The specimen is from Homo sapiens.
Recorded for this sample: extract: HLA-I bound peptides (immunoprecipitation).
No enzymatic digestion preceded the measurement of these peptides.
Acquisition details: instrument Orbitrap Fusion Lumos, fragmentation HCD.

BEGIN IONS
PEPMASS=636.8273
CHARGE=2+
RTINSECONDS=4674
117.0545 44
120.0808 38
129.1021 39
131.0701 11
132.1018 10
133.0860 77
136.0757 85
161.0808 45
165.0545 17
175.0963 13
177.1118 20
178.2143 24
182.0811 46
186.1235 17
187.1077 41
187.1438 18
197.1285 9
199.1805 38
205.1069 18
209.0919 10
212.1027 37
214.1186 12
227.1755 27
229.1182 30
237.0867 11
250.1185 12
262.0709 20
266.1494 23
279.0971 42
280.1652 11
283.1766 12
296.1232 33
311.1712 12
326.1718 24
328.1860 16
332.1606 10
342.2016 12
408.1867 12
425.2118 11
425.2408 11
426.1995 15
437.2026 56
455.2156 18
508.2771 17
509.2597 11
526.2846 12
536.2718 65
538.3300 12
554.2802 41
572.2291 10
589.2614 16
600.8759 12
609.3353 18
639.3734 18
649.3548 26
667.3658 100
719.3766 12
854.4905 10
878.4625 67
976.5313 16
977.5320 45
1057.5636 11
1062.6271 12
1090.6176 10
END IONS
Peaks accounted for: Y immonium (136.0757); y(1) (182.0811); internal NV-CO (186.1235); internal PV (197.1285); b(2)-H2O (209.0919); internal PN (212.1027); internal NV (214.1186); internal VE (229.1182); y(2)-NH3 (279.0971); y(2) (296.1232); internal PNV (311.1712); b(3) (326.1718); internal VEV (328.1860); internal EVL (342.2016); internal PNVN (425.2118); internal PVEV (425.2408); b(4)-H2O (437.2026); b(4) (455.2156); a(5) (526.2846); b(5)-H2O (536.2718); b(5) (554.2802); y(5)-NH3 (589.2614); a(6) (639.3734); b(6)-H2O (649.3548); b(6) (667.3658); y(6) (719.3766); b(8) (878.4625); b(9) (977.5320)
Candidate peptides: {"EPVEVLPNVNY": "99%"}
Mods: none; Theoretical neutral mass: 1271.6398 Da; Mass error: +0.2 ppm; Source protein: BTB/POZ domain-containing protein 2 (BTBD2, Q9BX70); Protein positions: 455-465; Protein's organism: Homo sapiens; Stretches of unproven order: E1-V3, P7-N8